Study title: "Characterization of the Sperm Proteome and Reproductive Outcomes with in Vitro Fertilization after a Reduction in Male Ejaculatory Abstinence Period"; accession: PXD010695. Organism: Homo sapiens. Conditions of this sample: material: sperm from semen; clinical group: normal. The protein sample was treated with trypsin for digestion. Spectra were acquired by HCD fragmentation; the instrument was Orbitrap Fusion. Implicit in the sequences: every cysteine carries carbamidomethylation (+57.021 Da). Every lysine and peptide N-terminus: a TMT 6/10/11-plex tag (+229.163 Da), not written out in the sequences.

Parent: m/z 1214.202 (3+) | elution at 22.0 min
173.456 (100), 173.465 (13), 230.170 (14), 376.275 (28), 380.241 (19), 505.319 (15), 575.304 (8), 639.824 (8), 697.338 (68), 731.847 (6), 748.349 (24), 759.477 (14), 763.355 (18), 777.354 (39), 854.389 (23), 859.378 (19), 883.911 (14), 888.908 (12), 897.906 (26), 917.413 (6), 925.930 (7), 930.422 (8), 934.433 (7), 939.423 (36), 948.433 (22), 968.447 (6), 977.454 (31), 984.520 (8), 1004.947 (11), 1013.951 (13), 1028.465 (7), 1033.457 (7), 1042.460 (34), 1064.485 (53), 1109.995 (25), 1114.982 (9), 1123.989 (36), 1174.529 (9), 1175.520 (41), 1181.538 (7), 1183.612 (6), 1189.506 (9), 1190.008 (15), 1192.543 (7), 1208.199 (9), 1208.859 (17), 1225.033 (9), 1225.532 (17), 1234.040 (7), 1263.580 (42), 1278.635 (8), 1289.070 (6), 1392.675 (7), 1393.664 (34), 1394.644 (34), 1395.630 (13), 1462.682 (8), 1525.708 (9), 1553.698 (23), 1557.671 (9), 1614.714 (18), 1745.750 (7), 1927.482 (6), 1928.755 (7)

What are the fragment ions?
230.17: intact tag, 376.28: y1, 380.24: b3(2+), 505.32: y2, 575.30: b6(2+), 639.82: b7(2+), 697.34: b8(2+), 748.35: y3, 759.48: b3, 777.35: b9(2+), 854.39: b11(2+), 859.38: y4-NH3, 888.91: b12-H2O(2+), 897.91: b12(2+), 939.42: b13-H2O(2+), 948.43: b13(2+), 977.45: y5, 1004.95: b14-H2O(2+), 1013.95: b14(2+), 1033.46: b15-H2O(2+), 1042.46: b15(2+), 1064.49: y6, 1114.98: b16-H2O(2+), 1123.99: b16(2+), 1174.53: y7-H2O, 1175.52: y7-NH3, 1181.54: precursor-H3PO4(3+), 1189.51: b17(2+), 1190.01: b17(2+) isotope, 1192.54: y7, 1208.20: precursor-H2O(3+), 1225.03: b18(2+), 1225.53: b18(2+) isotope, 1263.58: y8, 1278.64: b7, 1289.07: b19(2+), 1393.66: b8, 1525.71: a9, 1553.70: b9, 1557.67: y10, 1614.71: y11, 1745.75: y12

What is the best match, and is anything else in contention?
GKDTCEEDCPGSTMGYMAQSTQY[Phospho]EK
Confidence: secure, 99%

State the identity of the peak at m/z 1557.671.
That's y10 at m/z 1557.671, in other words the last 10 residues (YMAQSTQYEK), charge 1+.